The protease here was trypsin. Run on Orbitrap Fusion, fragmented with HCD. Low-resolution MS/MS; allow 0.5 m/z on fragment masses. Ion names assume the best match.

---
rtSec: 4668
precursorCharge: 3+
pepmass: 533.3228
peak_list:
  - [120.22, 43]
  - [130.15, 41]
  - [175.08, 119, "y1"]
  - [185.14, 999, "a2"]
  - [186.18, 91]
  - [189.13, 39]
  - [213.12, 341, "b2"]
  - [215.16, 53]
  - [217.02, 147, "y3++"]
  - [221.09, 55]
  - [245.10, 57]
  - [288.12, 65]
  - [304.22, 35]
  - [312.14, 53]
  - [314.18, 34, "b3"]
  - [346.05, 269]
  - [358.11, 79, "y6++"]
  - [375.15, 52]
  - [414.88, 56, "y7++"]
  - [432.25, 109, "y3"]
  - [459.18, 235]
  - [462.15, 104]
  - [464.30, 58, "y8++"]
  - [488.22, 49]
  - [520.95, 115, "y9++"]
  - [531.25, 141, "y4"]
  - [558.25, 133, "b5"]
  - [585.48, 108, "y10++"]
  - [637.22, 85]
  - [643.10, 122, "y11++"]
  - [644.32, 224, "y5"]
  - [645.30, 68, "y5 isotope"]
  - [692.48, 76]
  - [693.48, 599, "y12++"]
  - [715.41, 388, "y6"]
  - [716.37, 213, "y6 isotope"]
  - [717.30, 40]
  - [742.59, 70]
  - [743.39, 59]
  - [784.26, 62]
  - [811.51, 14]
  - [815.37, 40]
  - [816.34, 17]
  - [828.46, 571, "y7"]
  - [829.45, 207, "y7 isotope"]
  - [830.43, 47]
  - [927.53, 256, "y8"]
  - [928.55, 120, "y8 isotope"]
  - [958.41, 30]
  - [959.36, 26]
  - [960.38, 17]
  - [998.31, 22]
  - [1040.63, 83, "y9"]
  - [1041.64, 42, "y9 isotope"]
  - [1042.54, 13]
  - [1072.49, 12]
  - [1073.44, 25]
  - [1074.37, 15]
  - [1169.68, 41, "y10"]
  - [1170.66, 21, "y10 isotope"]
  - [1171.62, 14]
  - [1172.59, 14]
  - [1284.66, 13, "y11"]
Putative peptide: LVTDELVIALVKER (99%)
PTMs: none; Molecular formula: C72H128N18O22; Calculated monoisotopic mass: 1596.9451 Da; Intensity explained: 74%; Bonds covered: 11 of 13